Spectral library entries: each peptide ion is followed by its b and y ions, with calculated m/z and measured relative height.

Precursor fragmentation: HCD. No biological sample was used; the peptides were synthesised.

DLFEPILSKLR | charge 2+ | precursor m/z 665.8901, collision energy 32
175.119 3 y1
229.118 33 b2
288.203 2 y2
308.711 1 y5(2+)
365.253 1 y6(2+)
376.187 18 b3
413.779 30 y7(2+)
416.298 2 y3
478.300 2 y8(2+)
503.330 8 y4
505.229 4 b4
551.835 7 y9(2+)
602.282 1 b5
608.377 1 y10(2+)
616.414 12 y5
715.366 1 b6
729.498 5 y6
826.551 100 y7
828.450 1 b7
955.594 19 y8
1102.662 11 y9
1156.661 1 b10

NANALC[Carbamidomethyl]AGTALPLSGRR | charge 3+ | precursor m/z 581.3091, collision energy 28
175.119 8 y1
186.087 24 b2
300.130 9 b3
343.209 2 y6(2+)
371.167 10 b4
484.251 3 b5
485.793 2 y9(2+)
514.304 16 y10(2+)
549.823 25 y11(2+)
629.838 92 y12(2+)
685.410 2 y6
686.380 70 y13(2+)
721.898 59 y14(2+)
778.920 100 y15(2+)
784.404 5 b16(2+)
814.438 11 y16(2+)

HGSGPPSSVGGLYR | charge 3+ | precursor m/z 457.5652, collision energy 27
175.119 4 y1
195.088 2 b2
218.601 6 b5(2+)
226.137 1 y3(2+)
254.648 1 y4(2+)
267.127 7 b6(2+)
282.120 1 b3
283.158 1 y5(2+)
310.643 3 b7(2+)
332.692 2 y6(2+)
338.182 4 y2
339.141 38 b4
354.159 1 b8(2+)
432.204 1 b10(2+)
436.194 17 b5
451.266 2 y3
468.251 1 y9(2+)
508.288 18 y4
533.247 1 b6
565.309 100 y5
620.279 7 b7
664.378 12 y6
707.311 16 b8
751.410 10 y7
806.379 1 b9
838.442 7 y8
920.422 1 b11
935.495 2 y9

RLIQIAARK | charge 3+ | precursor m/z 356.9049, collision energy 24
147.113 1 y1
187.629 1 y3(2+)
192.142 1 b3(2+)
223.148 13 y4(2+)
256.171 21 b4(2+)
270.192 19 b2
279.690 6 y5(2+)
303.214 2 y2
312.713 1 b5(2+)
343.719 2 y6(2+)
348.232 1 b6(2+)
374.251 33 y3
383.277 53 b3
445.288 100 y4
461.801 3 b8(2+)
511.335 77 b4
558.372 42 y5
624.419 14 b5
686.431 4 y6
695.456 1 b6